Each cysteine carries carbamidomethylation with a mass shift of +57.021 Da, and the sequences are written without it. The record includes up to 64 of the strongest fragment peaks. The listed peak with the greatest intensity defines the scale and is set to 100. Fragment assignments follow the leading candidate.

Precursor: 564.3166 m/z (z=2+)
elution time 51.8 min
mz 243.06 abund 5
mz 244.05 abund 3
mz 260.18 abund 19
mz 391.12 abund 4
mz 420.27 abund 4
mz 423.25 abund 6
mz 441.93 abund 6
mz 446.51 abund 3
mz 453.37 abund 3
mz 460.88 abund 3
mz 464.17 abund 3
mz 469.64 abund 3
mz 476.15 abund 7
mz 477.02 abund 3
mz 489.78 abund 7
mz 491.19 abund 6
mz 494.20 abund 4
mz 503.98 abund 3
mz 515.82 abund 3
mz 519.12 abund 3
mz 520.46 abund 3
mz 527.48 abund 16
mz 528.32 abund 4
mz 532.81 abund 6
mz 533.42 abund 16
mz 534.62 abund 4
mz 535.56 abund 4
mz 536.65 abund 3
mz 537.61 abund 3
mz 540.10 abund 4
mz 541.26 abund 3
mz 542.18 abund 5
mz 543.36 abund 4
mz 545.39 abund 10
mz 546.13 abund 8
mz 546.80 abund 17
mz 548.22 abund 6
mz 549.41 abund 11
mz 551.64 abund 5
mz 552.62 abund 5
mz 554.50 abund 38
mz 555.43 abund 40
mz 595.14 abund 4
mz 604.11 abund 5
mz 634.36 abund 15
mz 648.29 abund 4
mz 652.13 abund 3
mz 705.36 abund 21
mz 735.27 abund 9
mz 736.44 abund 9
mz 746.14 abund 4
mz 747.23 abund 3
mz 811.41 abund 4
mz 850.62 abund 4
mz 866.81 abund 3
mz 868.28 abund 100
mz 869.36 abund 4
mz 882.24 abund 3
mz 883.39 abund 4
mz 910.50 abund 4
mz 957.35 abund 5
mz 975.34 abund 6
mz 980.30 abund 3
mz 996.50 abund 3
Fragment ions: [(533.42, "y5"), (634.36, "y6"), (705.36, "y7"), (868.28, "y8"), (996.50, "y9"), (260.18, "b2"), (494.20, "b4"), (595.14, "b5"), (652.13, "b6"), (975.34, "b9"), (243.06, "b2-NH3"), (957.35, "b9-H2O"), (555.43, "parent-H2O++"), (869.36, "y8 M+1")]
Assignment: MQYATGPLLK[+6.0201], probability 0.99
PTMs: a heavy SILAC label on K10; Chemical formula: C45[13C]6H84N12O14S; Theoretical neutral mass: 1126.6152 Da; Error: +3.1 ppm; Share of listed intensity explained: 46%; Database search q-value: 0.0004; Protein's organism: Mus musculus; Precursor neutral mass: 1126.619 Da; Residues the ladder does not order: P7-L9

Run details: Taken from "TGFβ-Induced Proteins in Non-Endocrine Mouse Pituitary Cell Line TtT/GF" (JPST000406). Material from Mus musculus was analysed. The proteins underwent trypsin digestion. The spectra were recorded on LTQ Orbitrap. Low-resolution MS/MS; allow 0.5 m/z on fragment masses.